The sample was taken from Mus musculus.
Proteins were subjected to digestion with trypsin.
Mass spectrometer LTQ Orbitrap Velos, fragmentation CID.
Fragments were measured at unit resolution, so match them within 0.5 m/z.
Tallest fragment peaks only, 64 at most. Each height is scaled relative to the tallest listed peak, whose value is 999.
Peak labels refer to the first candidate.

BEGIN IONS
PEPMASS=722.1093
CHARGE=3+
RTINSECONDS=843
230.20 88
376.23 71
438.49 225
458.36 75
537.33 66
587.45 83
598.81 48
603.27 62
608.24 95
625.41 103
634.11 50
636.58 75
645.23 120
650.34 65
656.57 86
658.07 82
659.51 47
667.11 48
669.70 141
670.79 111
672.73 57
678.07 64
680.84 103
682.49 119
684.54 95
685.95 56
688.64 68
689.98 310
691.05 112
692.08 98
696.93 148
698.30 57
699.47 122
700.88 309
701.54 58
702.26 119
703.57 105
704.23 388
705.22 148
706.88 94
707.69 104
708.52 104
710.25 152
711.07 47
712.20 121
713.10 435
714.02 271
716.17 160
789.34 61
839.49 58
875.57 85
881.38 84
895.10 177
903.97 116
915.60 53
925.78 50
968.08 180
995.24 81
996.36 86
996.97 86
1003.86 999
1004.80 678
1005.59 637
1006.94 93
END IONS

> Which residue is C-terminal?
Lysine, written K.

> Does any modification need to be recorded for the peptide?
Yes. Present: a TMT 6/10/11-plex tag on the N-terminus, a TMT 6/10/11-plex tag on K1, a TMT 6/10/11-plex tag on K11 and a TMT 6/10/11-plex tag on K12.

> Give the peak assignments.
376.23 = y_1 | 875.57 = y_4 | 438.49 = y_4 2+ | 625.41 = y_8 2+ | 689.98 = y_9 2+ | 789.34 = y_11 2+ | 587.45 = b_1 | 915.60 = b_4 | 458.36 = b_4 2+ | 645.23 = b_8 2+ | 895.10 = b_11 2+

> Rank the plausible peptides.
[TMT6plex]-K[TMT6plex]QAESASEAAK[TMT6plex]K[TMT6plex]
Est. probability: 99%

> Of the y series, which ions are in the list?
y1, y4, y8, y9 and y11.

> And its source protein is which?
B-cell receptor-associated protein 31 (Bcap31, Q61335), residues 138 to 149.

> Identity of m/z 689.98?
At m/z 689.98: y_9 2+, corresponding to the last 9 residues (ESASEAAKK), charge 2+.

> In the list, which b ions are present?
b1, b4, b8 and b11.